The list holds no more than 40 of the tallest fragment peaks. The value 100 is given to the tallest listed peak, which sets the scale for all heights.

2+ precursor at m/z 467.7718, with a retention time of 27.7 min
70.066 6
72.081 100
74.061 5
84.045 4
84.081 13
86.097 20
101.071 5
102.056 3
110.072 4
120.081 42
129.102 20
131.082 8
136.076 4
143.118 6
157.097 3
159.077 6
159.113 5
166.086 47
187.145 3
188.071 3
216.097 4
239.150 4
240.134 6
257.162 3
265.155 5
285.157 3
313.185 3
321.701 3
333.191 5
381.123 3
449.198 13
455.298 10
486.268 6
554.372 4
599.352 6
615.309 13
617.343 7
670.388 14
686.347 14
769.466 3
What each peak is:
72.081	immonium V
84.045	immonium Q-NH3
84.081	immonium K-NH3
86.097	immonium L/I
101.071	immonium Q
120.081	immonium F
166.086	y(1)
216.097	b(2)
257.162	internal QK
265.155	y(2)
313.185	internal AAAV
599.352	b(6)
670.388	b(7)
Match: SQKLAAAVF
Match probability: 0.99
Modified residues: none; Chemical formula: C43H71N11O12; Calculated monoisotopic mass: 933.5284 Da; Mass error: +0.7 ppm; Backbone bonds with an ion: 4 of 8; Organism: Homo sapiens; Neutral mass: 933.529 Da

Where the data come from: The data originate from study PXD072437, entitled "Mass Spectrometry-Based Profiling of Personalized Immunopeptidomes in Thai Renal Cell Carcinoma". Sample origin: Homo sapiens. Sample conditions: material: kidney tumour tissue; clinical group: renal cell carcinoma; extract: HLA class I immunopeptides (W6/32 immunoprecipitation); fraction: 3. A protease was not used on the sample before the peptides were measured. For these measurements the instrument was Q Exactive HF.